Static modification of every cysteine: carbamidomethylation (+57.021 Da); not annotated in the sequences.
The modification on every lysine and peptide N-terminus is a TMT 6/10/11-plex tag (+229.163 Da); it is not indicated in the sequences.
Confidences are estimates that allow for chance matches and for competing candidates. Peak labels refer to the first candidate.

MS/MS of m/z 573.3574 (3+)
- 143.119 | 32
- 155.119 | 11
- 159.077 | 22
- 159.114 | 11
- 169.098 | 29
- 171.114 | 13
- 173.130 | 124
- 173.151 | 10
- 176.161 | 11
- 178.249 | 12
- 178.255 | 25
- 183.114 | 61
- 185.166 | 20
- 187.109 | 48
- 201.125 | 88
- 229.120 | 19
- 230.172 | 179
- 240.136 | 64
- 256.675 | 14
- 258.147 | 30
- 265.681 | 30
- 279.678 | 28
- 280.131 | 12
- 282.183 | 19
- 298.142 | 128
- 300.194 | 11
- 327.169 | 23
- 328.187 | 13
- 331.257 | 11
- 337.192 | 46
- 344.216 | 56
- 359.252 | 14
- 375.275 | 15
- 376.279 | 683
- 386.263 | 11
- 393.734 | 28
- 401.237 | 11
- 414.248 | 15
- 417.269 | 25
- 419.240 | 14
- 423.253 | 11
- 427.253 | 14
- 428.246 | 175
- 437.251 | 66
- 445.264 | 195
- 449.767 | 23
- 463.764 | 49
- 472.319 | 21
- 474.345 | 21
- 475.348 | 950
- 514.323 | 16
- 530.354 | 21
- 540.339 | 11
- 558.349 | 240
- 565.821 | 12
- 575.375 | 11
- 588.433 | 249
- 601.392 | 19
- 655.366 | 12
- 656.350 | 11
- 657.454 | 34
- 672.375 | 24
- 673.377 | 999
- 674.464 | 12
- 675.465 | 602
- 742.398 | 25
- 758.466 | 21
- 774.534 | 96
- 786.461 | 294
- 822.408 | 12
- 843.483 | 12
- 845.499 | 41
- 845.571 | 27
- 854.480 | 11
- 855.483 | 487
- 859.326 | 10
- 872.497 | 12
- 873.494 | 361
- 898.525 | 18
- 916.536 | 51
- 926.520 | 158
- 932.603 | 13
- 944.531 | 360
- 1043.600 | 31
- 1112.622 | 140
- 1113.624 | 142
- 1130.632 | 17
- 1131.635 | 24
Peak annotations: y1 376.279; y2 475.348; y3 588.433; y4 675.465; y5 774.534; y6 845.571; y7 932.603; b1 344.216; b2 445.264; b3 558.349; b4 673.377; b5 786.461; b6 873.494; b7 944.531; b8 1043.600; b9 1130.632; y1-NH3 359.252; y4-H2O 657.454; b2-H2O 427.253; b3-H2O 540.339; b4-H2O 655.366; b4-NH3 656.350; b6-H2O 855.483; b7-H2O 926.520; b9-H2O 1112.622; a2 417.269; a3 530.354; a5 758.466; a6 845.499; a7 916.536; internal AV-CO 143.119; internal SA 159.077; internal VS-CO 159.114; internal VS-H2O 169.098; internal AV 171.114; internal LS-CO 173.130; internal LS-H2O 183.114; internal VS 187.109; internal LS 201.125; internal LD 229.120; internal SAV-H2O 240.136; internal SAV 258.147; internal VSL-H2O 282.183; internal VSL 300.194; tag ion 230.172; b9-H2O M+1 1113.624; b9 M+1 1131.635
Best candidate: NTLDLSAVSLVK
Confidence: 0.99
Molecular formula: C71[13C]8H138N16[15N]2O23
Monoisotopic mass: 1717.0391 Da
Intensity explained: 87%
Backbone bonds with an ion: 11 of 11
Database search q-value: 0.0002
From protein: Phospho-2-dehydro-3-deoxyheptonate aldolase (Dhaf_1152, B8G0Z6)
Position in protein: 180-191
Organism: Desulfitobacterium hafniense
Stretches of unproven order: none

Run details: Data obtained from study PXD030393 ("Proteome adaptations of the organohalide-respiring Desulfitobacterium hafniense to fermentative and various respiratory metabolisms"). The origin of the sample is Desulfitobacterium hafniense DCB-2. Sample conditions: strain: DCB-2; material: cells; extract: OFF-Gel peptide fraction; fraction: 07. Digestion enzyme: trypsin. Spectra were acquired by HCD fragmentation; the instrument was Orbitrap Fusion Lumos.